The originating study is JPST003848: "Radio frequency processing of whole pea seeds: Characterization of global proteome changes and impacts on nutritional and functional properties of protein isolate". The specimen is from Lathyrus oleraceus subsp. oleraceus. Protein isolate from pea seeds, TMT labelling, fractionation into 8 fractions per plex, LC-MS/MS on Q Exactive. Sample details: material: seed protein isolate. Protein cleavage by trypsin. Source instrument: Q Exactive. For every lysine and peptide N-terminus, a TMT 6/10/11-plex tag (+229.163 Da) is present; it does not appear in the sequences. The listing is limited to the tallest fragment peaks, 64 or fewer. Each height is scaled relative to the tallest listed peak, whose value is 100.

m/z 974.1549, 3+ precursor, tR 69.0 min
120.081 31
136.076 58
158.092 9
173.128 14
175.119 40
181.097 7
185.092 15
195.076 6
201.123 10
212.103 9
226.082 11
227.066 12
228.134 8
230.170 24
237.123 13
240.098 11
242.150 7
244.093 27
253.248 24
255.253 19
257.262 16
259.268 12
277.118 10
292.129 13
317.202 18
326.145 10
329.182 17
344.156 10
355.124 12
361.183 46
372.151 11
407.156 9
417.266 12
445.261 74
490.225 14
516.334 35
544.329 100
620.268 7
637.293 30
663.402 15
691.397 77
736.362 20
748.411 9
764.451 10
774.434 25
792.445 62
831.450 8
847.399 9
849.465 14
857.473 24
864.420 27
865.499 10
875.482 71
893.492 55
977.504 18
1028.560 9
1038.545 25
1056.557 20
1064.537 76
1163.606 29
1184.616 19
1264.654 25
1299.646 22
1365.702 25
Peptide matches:
1. SQVFTTYQDQQTTVSIQVFEGER | 0.99
Modifications: only the fixed ones
Chemical formula: C125[13C]4H199N32[15N]O44
Monoisotopic mass: 2919.4453 Da
Mass error: -0.8 ppm
Intensity explained: 85%
Precursor neutral mass: 2919.443 Da
Assignments: immonium F at 120.081, immonium Y at 136.076, y(1)-NH3 at 158.092, internal TV-CO at 173.128, y(1) at 175.119, y(3)++ at 181.097, internal TV at 201.123, internal QV at 228.134, whole tag at 230.170, internal IQ at 242.150, internal QD at 244.093, internal FE at 277.118, internal YQ at 292.129, b(1) at 317.202, internal SIQ at 329.182, y(3)-NH3 at 344.156, y(3) at 361.183, internal QDQ at 372.151, internal YQD at 407.156, a(2) at 417.266, b(2) at 445.261, y(4) at 490.225, a(3) at 516.334, b(3) at 544.329, y(5)-NH3 at 620.268, y(5) at 637.293, a(4) at 663.402, b(4) at 691.397, y(6) at 736.362, a(5) at 764.451, b(5)-H2O at 774.434, b(5) at 792.445, y(7)-NH3 at 847.399, y(7) at 864.420, a(6) at 865.499, b(6)-H2O at 875.482, b(6) at 893.492, y(8) at 977.504, a(7) at 1028.560, b(7)-H2O at 1038.545, b(7) at 1056.557, y(9) at 1064.537, y(10) at 1163.606, b(8) at 1184.616, y(11) at 1264.654, b(9) at 1299.646, y(12) at 1365.702